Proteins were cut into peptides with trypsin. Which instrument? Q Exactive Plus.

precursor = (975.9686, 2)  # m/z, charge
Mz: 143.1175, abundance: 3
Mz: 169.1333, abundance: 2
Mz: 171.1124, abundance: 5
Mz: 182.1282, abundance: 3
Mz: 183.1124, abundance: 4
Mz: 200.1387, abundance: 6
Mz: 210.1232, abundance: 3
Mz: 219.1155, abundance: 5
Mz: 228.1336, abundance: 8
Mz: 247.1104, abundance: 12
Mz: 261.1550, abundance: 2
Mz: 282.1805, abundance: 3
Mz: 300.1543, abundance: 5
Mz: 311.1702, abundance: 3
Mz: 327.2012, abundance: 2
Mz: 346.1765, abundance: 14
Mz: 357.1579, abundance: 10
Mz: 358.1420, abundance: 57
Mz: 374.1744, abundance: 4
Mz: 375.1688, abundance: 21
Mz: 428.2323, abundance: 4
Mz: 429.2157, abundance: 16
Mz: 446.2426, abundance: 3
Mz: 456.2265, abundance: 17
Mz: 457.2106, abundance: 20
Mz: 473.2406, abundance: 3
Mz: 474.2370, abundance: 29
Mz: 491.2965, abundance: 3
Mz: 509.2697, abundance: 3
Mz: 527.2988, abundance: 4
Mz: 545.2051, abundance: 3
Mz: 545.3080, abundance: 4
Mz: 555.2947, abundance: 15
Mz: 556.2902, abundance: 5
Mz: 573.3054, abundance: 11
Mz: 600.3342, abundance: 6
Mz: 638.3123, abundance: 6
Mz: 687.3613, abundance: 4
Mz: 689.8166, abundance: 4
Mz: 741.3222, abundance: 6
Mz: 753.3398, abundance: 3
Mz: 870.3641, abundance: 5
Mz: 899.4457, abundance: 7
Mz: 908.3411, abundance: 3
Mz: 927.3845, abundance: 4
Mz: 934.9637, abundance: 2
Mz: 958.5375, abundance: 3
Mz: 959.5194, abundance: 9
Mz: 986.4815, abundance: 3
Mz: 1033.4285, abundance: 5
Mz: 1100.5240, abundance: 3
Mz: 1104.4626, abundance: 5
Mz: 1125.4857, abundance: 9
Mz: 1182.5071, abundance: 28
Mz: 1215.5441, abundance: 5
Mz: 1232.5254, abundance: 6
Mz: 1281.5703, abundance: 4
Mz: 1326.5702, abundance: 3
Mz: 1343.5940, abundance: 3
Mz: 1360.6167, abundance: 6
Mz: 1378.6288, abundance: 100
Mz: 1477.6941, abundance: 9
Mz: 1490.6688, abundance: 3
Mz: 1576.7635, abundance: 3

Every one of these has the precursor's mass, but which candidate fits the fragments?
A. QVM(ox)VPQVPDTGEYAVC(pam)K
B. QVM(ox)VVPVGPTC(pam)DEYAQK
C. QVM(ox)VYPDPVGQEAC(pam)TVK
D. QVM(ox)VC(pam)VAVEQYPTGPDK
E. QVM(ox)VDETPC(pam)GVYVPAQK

B: QVM(ox)VVPVGPTC(pam)DEYAQK. Matched fragment ions of the b and y series: 5 for A, 15 for B, 5 for C, 5 for D and 5 for E.

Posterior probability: 90%
Explained peaks: 200.1387 (a_2), 210.1232 (b_2-H2O), 219.1155 (int. VM(ox)-CO), 228.1336 (b_2), 247.1104 (int. VM(ox)), 311.1702 (b_3-CH4SO), 346.1765 (int. VM(ox)V), 357.1579 (b_3-H2O), 358.1420 (b_3-NH3), 375.1688 (b_3), 446.2426 (a_4), 456.2265 (b_4-H2O), 457.2106 (b_4-NH3), 474.2370 (b_4), 509.2697 (y_4), 545.3080 (a_5), 555.2947 (b_5-H2O), 573.3054 (b_5), 638.3123 (y_5), 689.8166 (y_12^2), 753.3398 (y_6), 927.3845 (y_7), 1125.4857 (y_9), 1182.5071 (y_10), 1281.5703 (y_11), 1360.6167 (y_12-H2O), 1378.6288 (y_12), 1477.6941 (y_13), 1576.7635 (y_14)